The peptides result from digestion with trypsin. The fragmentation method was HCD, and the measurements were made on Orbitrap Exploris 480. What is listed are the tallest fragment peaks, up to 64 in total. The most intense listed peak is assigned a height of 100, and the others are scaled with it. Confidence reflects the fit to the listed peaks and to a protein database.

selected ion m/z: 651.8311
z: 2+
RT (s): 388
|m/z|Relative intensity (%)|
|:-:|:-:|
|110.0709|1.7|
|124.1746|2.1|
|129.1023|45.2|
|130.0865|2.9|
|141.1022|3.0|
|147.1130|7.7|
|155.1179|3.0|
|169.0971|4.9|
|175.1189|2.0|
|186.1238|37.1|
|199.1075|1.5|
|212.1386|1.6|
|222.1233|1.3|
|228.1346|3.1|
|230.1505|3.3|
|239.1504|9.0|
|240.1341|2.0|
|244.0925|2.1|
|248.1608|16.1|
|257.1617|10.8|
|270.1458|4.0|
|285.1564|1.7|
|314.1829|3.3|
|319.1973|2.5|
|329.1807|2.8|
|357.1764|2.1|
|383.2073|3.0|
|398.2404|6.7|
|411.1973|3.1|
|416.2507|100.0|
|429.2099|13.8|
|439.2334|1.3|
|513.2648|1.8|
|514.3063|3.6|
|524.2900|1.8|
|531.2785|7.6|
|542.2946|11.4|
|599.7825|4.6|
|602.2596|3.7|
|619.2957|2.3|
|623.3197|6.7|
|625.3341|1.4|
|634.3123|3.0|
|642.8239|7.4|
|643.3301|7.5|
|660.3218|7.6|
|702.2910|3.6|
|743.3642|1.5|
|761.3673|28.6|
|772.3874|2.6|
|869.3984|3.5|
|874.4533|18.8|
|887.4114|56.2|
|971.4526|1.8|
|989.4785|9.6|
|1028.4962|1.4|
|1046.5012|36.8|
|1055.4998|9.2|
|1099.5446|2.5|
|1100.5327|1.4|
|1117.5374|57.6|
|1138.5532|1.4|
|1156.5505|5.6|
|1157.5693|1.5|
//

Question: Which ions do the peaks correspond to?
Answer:
| m/z | ion |
|---|---|
| 147.1130 | y1 +K |
| 248.1608 | y2 +T |
| 319.1973 | y3 +A |
| 416.2507 | y4 +P |
| 531.2785 | y5 +D |
| 660.3218 | y6 +E |
| 761.3673 | y7 +T |
| 874.4533 | y8 +I |
| 989.4785 | y9 +D |
| 1046.5012 | y10 +G |
| 1117.5374 | y11 +A |
| 623.3197 | y12(2+) +K |
| 186.1238 | b2 +GK |
| 257.1617 | b3 +A |
| 314.1829 | b4 +G |
| 429.2099 | b5 +D |
| 542.2946 | b6 +I |
| 772.3874 | b8 +TE |
| 887.4114 | b9 +D |
| 1055.4998 | b11 +PA |
| 1156.5505 | b12 +T |
| 129.1023 | y1-H2O |
| 130.0865 | y1-NH3 |
| 230.1505 | y2-H2O |
| 398.2404 | y4-H2O |
| 513.2648 | y5-H2O |
| 743.3642 | y7-H2O |
| 1028.4962 | y10-H2O |
| 169.0971 | b2-NH3 |
| 239.1504 | b3-H2O |
| 240.1341 | b3-NH3 |
| 411.1973 | b5-H2O |
| 625.3341 | b7-H2O |
| 869.3984 | b9-H2O |
| 642.8239 | precursor-H2O(2+) |
| 244.0925 | internal AGD |
| 270.1458 | internal PAT |
| 357.1764 | internal AGDI |
| 643.3301 | precursor-H2O(2+) M+1 |

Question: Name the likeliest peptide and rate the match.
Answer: GKAGDITEDPATK
P(correct): 0.99

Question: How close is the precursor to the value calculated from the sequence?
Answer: Theoretical m/z = 651.8304, thus error = +1.0 ppm.

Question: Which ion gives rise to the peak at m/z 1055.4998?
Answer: At m/z 1055.4998: b11, corresponding to the first 11 residues (GKAGDITEDPA), charge 1+.